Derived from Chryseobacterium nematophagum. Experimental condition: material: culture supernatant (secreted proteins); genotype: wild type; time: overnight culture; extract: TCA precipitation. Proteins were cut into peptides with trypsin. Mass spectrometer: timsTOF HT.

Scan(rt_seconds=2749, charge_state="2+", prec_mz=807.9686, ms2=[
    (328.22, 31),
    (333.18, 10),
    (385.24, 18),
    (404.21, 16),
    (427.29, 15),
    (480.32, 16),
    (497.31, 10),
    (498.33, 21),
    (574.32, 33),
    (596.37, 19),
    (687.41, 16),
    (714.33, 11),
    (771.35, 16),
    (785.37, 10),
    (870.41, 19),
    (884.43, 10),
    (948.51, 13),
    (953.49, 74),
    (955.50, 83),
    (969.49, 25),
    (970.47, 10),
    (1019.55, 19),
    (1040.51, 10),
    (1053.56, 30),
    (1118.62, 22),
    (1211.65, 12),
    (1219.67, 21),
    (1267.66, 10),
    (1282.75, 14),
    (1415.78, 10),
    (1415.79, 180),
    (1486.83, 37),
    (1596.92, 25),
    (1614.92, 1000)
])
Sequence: KAPVTVANFIGLAEGK
Probability: 99%
PTMs: none | Matched intensity: 76% | Bond coverage: 10 of 15 | Residues the ladder does not order: P3-V4, N8-F9, G11-L12, E14-K16
What each peak is:
333.18,y3
404.21,y4
497.31,b5
574.32,y6
596.37,b6
687.41,y7
948.51,y9
1019.55,y10
1118.62,y11
1219.67,y12
1282.75,b13
1415.79,y14
1486.83,y15
1614.92,precursor